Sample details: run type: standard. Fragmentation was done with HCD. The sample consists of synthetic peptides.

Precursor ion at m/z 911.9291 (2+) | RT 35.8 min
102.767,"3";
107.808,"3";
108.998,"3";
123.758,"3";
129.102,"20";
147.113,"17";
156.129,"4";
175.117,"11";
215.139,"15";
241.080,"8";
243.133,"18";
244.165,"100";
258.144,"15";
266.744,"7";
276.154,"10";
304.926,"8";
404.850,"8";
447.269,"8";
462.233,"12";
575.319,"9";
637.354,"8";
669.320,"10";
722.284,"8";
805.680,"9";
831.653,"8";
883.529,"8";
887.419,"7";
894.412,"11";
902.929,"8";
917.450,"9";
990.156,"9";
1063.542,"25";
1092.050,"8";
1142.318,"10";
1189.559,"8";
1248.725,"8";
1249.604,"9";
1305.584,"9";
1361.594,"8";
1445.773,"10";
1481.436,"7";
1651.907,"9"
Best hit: LEEDSWGSESKLWEK
Probability: 0.99
Close rivals: -
Theoretical neutral mass: 1821.8421 Da; Precursor error: +0.8 ppm; Share of listed intensity explained: 32%; Backbone bonds with an ion: 7 of 14; Stretches of unproven order: L1-E2, E3-S5, G7-K11
Interpreted peaks: y9 = 1063.542 | y1-H2O = 129.102 | b2 = 243.133 | y1 = 147.113 | y2-H2O = 258.144 | a2 = 215.139 | y3 = 462.233 | y2 = 276.154 | y4 = 575.319 | y10 = 1249.604 | precursor-H2O^2+ = 902.929